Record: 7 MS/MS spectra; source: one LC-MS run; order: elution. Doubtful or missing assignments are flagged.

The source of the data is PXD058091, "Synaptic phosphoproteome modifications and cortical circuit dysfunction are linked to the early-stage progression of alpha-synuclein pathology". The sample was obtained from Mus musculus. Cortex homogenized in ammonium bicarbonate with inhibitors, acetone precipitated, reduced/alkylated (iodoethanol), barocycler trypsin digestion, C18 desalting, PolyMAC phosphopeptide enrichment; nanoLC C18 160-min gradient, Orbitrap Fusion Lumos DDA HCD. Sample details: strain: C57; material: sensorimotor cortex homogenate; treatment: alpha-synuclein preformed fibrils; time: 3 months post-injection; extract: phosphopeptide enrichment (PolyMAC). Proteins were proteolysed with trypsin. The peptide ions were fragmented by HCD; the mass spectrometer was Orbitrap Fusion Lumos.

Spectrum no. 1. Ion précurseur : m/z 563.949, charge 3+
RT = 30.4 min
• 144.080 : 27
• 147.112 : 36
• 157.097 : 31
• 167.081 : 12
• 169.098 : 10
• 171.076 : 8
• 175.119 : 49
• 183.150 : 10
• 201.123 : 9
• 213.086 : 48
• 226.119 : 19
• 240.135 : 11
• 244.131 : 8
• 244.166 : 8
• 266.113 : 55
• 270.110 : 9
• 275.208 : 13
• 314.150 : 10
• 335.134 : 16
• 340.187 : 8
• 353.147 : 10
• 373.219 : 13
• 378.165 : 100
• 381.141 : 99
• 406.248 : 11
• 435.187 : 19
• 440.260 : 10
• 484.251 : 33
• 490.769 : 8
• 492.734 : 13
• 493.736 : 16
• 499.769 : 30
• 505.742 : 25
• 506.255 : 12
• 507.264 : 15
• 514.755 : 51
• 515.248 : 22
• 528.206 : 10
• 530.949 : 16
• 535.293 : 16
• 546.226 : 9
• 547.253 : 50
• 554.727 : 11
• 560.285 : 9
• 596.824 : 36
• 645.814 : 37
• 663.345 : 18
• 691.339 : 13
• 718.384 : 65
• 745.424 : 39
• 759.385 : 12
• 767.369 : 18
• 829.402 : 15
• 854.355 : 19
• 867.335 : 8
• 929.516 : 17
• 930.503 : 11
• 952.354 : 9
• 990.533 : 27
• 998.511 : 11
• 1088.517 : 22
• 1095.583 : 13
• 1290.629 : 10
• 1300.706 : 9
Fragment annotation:
147.112 → y1
275.208 → y2
406.248 → y3
535.293 → y4
745.424 → y6
373.219 → y6(2+)
929.516 → y8
1290.629 → y11
645.814 → y11(2+)
767.369 → y13(2+)
157.097 → b2
499.769 → y9-98(2+)
1095.583 → y10-98
596.824 → y11-98(2+)
718.384 → y13-98(2+)
240.135 → b5-18(2+)
663.345 → b7-98
244.131 → a3
340.187 → internal PIE
Candidate: GVDKPPS(ph)PSPIEMKK
Assignment confidence: 0.95
Mods: phosphorylation on S7; Bond coverage: 8 of 14; Order not shown by the fragments: G1-V2, D3-K4, P5-S7, P8-S9, P10-I11

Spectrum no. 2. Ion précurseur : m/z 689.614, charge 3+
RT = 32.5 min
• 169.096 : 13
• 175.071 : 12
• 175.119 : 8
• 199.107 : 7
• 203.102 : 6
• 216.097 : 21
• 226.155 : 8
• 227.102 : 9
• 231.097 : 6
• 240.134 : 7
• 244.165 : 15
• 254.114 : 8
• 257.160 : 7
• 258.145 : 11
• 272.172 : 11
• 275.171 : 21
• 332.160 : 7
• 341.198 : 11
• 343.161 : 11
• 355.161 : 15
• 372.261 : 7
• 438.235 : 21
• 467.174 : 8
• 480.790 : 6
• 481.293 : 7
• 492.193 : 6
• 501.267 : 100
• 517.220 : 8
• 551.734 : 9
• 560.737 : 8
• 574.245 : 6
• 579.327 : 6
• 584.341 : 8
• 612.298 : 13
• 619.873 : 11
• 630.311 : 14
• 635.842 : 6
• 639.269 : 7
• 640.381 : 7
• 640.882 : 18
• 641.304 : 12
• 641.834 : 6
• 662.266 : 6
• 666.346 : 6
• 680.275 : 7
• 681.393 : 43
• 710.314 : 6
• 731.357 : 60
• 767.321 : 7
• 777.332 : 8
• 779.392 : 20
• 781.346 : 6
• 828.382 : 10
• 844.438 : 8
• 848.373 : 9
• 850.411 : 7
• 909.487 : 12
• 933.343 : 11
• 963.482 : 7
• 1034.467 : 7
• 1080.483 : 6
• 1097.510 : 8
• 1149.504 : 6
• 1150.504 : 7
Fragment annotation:
275.171 → y2
501.267 → y4
630.311 → y5
731.357 → y6
844.438 → y7
175.071 → b2
343.161 → b4
257.160 → y2-18
258.145 → y2-17
612.298 → y5-18
254.114 → b3-18
332.160 → internal PAY
355.161 → internal PEQ
492.193 → internal PAYC(cam)
Candidate: SSPAYC(cam)TS(ph)SSDITEPEQK
Assignment confidence: 0.25
Lower-ranked matches: SSPAYC(cam)TSS(ph)SDITEPEQK, probability 0.25; SSPAYC(cam)TSSS(ph)DITEPEQK, probability 0.20; SSPAYC(cam)T(ph)SSSDITEPEQK, probability 0.15; none of these, probability 0.15

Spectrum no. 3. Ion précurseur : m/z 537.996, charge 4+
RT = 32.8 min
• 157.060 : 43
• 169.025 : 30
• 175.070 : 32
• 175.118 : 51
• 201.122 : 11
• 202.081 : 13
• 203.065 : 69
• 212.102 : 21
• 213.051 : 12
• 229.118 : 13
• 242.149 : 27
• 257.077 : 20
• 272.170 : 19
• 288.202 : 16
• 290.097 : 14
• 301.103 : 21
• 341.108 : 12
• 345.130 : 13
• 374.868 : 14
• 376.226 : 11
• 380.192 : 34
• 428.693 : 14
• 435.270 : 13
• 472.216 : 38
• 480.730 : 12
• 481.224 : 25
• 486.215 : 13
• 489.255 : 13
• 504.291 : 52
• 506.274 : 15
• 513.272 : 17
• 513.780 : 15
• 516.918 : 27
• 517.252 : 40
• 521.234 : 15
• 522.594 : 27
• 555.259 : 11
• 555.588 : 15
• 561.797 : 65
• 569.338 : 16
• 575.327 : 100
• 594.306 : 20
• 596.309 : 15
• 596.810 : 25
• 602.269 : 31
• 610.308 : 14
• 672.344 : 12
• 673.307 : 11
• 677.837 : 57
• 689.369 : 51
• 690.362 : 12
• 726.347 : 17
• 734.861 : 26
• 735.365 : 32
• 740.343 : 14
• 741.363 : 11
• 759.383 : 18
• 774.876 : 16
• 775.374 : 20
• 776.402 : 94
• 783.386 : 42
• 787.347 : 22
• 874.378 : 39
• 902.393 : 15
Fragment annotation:
175.118 → y1
594.306 → y5
513.272 → y8(2+)
561.797 → y9(2+)
374.868 → y9(3+)
555.259 → y13(3+)
242.149 → b2
486.215 → b4
596.309 → y10-98(2+)
677.837 → y11-98(2+)
734.861 → y12-98(2+)
783.386 → y13-98(2+)
555.588 → y13(3+) M+1
735.365 → y12-98(2+) M+1
Candidate: LQEDPNYS(ph)PQRFPNAHR
Assignment confidence: 0.99
Mods: phosphorylation on S8; Bond coverage: 6 of 16; Order not shown by the fragments: L1-Q2, E3-D4, P5-S8, Q10-F12, P13-H16

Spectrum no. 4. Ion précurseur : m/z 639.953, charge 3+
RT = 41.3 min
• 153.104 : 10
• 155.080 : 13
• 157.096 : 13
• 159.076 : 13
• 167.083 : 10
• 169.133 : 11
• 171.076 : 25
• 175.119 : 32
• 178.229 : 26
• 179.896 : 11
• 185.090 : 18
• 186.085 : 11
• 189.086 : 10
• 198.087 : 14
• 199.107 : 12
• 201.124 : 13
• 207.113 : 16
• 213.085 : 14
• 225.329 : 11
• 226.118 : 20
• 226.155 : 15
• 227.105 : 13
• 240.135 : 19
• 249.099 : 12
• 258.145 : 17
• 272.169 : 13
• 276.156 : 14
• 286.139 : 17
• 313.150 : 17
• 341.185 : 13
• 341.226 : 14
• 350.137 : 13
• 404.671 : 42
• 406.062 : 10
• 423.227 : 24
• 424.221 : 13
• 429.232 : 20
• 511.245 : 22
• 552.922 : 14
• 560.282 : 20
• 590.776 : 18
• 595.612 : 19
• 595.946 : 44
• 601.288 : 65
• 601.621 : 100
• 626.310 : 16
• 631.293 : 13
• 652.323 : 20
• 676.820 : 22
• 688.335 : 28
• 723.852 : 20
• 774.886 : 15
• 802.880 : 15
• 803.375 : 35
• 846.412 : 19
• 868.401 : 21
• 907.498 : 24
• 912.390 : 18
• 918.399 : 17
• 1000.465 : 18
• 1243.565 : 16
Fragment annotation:
276.156 → y2
423.227 → y3
560.282 → y4
688.335 → y5
803.375 → y6
918.399 → y7
1000.465 → b9
258.145 → y2-18
723.852 → y12-98(2+)
802.880 → y14-98(2+)
846.412 → y15-98(2+)
198.087 → b2-18
Candidate: QSGTAKIS(ph)FDDQHFEK
Assignment confidence: 0.60
Lower-ranked matches: QS(ph)GTAKISFDDQHFEK, probability 0.25; QSGT(ph)AKISFDDQHFEK, probability 0.15

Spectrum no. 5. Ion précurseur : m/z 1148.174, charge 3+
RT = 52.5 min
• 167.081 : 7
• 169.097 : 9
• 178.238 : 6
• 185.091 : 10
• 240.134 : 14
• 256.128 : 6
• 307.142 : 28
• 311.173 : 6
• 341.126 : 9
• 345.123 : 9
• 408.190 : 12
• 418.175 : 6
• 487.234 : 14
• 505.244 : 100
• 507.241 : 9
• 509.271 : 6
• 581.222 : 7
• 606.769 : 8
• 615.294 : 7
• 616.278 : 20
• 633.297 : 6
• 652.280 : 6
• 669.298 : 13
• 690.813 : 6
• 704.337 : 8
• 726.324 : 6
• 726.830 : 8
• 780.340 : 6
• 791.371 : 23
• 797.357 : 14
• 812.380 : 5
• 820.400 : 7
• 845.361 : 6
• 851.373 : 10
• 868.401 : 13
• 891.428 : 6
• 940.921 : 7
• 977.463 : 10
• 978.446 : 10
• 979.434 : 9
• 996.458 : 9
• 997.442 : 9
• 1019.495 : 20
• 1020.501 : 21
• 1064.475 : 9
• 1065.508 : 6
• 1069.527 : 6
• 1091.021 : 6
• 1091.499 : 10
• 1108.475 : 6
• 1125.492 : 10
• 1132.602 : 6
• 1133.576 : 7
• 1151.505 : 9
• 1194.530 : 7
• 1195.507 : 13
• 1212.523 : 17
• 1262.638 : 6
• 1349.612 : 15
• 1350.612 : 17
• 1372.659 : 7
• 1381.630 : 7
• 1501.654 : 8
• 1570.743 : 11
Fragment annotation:
307.142 → y2
408.190 → y3
505.244 → y4
633.297 → y5
704.337 → y6
791.371 → y7
977.463 → y8
1064.475 → y9
1151.505 → y10
1349.612 → y12
345.123 → b3
669.298 → b6
797.357 → b7
868.401 → b8
996.458 → b9
1125.492 → b10
1212.523 → b11
487.234 → y4-18
615.294 → y5-18
616.278 → y5-17
652.280 → b6-17
780.340 → b7-17
851.373 → b8-17
978.446 → b9-18
979.434 → b9-17
1108.475 → b10-17
1194.530 → b11-18
1195.507 → b11-17
167.081 → internal PS-18
169.097 → internal PA
185.091 → internal PS
240.134 → internal PAA
256.128 → internal SPA
311.173 → internal PAAA
509.271 → internal PSPNL
1350.612 → y12 M+1
Candidate: C(cam)PSPNLQAQESPAAATTTTS(ph)PTSSWSAQPTC(cam)K
Assignment confidence: 0.65
Lower-ranked matches: C(cam)PSPNLQAQESPAAATTT(ph)TSPTSSWSAQPTC(cam)K, probability 0.10; C(cam)PSPNLQAQESPAAATTTT(ph)SPTSSWSAQPTC(cam)K, probability 0.10; C(cam)PSPNLQAQESPAAATT(ph)TTSPTSSWSAQPTC(cam)K, probability 0.10

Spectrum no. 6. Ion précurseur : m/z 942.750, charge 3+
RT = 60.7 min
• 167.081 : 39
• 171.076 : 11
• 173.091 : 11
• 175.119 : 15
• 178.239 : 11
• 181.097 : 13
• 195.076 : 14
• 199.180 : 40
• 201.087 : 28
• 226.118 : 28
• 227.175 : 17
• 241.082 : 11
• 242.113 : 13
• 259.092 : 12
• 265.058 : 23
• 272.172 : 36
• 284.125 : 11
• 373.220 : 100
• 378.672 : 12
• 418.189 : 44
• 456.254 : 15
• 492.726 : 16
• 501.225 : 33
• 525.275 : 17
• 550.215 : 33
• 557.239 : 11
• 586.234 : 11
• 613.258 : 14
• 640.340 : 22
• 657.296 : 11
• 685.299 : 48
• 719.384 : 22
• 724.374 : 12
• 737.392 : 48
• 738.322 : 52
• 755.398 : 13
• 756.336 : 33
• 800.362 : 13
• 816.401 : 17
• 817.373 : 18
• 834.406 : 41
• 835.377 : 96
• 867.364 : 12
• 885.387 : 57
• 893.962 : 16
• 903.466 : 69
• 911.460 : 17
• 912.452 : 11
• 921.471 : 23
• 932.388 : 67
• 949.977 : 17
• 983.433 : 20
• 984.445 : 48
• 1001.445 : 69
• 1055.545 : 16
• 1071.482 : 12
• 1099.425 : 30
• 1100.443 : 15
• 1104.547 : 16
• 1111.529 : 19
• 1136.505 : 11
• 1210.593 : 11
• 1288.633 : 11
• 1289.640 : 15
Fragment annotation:
175.119 → y1
373.220 → y3
738.322 → y6
835.377 → y7
418.189 → y7(2+)
1099.425 → y9
550.215 → y9(2+)
867.364 → y24(3+)
227.175 → b2
911.460 → b9
456.254 → y4-98
640.340 → y6-98
737.392 → y7-98
817.373 → y7-18
1001.445 → y9-98
501.225 → y9-98(2+)
199.180 → a2
173.091 → internal TA
201.087 → internal AE
241.082 → internal EE-18
242.113 → internal SGP
259.092 → internal EE
265.058 → internal PS(ph)
557.239 → internal PC(cam)VAE
586.234 → internal PSSGPC(cam)
Candidate: LLPSSGPC(cam)VAEVSTAEEPS(ph)PPST(ph)PTR
Assignment confidence: 0.85
Lower-ranked matches: none of these, probability 0.15
Mods: carbamidomethylation on C8, phosphorylation on S19 and phosphorylation on T23; Bond coverage: 7 of 25; Order not shown by the fragments: P3-V9, A10-E17, P18-S19, P21-T23, P24-T25

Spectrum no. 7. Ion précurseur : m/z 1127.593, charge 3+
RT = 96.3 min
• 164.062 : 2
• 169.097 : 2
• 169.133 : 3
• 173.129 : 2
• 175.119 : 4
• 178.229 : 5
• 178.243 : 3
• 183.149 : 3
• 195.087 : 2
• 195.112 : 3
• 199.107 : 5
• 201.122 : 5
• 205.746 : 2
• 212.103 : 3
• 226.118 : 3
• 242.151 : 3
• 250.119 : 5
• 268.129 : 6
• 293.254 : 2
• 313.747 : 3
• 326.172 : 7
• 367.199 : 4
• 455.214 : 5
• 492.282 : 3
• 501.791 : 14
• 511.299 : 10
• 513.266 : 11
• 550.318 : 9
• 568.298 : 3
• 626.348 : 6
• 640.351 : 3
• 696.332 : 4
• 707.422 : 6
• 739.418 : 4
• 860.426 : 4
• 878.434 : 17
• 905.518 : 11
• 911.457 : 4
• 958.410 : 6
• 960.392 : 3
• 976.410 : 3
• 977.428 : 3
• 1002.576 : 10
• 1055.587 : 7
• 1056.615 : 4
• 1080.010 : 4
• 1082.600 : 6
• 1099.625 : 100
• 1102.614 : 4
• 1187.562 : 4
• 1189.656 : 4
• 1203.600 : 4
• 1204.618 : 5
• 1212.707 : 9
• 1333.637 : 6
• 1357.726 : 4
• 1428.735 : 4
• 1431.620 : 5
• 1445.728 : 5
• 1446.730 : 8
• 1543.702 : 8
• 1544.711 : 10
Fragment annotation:
175.119 → y1
511.299 → y5
707.422 → y7
905.518 → y9
1002.576 → y10
501.791 → y10(2+)
1099.625 → y11
550.318 → y11(2+)
1212.707 → y12
195.087 → b2
696.332 → b7
976.410 → b9
1543.702 → b14
1082.600 → y11-17
878.434 → b9-98
958.410 → b9-18
1203.600 → b12-98
1445.728 → b14-98
169.097 → internal PA
173.129 → internal LS-28
195.112 → internal PP
199.107 → internal PT
201.122 → internal LS
242.151 → internal QL
326.172 → internal PLD
455.214 → internal PLDE
492.282 → internal PPTPV
513.266 → internal PSTVQ
568.298 → internal PLDEL
626.348 → internal PSTVQL
1446.730 → b14-98 M+1
1544.711 → b14 M+1
Candidate: HGLSSVDS(ph)LPLDELPSTVQLLPPPTPVPAPAR
Assignment confidence: 0.70
Lower-ranked matches: HGLS(ph)SVDSLPLDELPSTVQLLPPPTPVPAPAR, probability 0.10; HGLSS(ph)VDSLPLDELPSTVQLLPPPTPVPAPAR, probability 0.10